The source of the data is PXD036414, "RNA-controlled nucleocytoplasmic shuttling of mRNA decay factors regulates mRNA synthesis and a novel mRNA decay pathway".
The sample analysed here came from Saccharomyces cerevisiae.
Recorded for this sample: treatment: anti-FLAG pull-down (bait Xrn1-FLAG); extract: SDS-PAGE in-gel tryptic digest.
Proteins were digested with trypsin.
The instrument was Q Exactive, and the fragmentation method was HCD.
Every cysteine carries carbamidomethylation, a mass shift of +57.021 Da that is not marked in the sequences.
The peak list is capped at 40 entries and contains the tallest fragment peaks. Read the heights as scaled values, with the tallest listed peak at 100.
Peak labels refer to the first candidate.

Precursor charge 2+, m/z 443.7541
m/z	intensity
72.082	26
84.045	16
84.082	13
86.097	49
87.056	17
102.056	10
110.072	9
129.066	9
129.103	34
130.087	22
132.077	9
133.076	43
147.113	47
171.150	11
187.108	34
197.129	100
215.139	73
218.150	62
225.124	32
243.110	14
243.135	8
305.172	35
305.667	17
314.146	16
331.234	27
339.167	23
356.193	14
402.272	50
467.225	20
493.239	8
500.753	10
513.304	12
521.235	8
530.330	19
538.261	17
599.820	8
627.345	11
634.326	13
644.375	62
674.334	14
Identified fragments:
m/z 215.139: a(2)
m/z 644.375: y(6)
m/z 218.150: y(2)
m/z 402.272: y(4)
m/z 86.097: L/I immonium
m/z 147.113: y(1)
m/z 129.103: y(1)-H2O
m/z 225.124: b(2)-H2O
m/z 331.234: y(3)
m/z 339.167: b(3)-H2O
m/z 130.087: y(1)-NH3
m/z 467.225: b(4)-H2O
m/z 530.330: y(5)
m/z 538.261: b(5)-H2O
m/z 87.056: N immonium
m/z 314.146: int. NQA
m/z 84.045: E-H2O immonium
m/z 356.193: int. LNQ
m/z 243.110: int. NQ
m/z 84.082: K-NH3 immonium
m/z 513.304: y(5)-NH3
m/z 627.345: y(6)-NH3
m/z 102.056: a(1)
m/z 243.135: b(2)
Best match: ELNQALAK - confident, 99%
Monoisotopic mass: 885.4920 Da
Intensity explained: 65%
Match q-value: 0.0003
Source protein: Sister chromatid cohesion protein PDS5 (PDS5, Q04264)
Protein's organism: Saccharomyces cerevisiae
Observed mass: 885.494 Da
Order taken from the database: E1-L2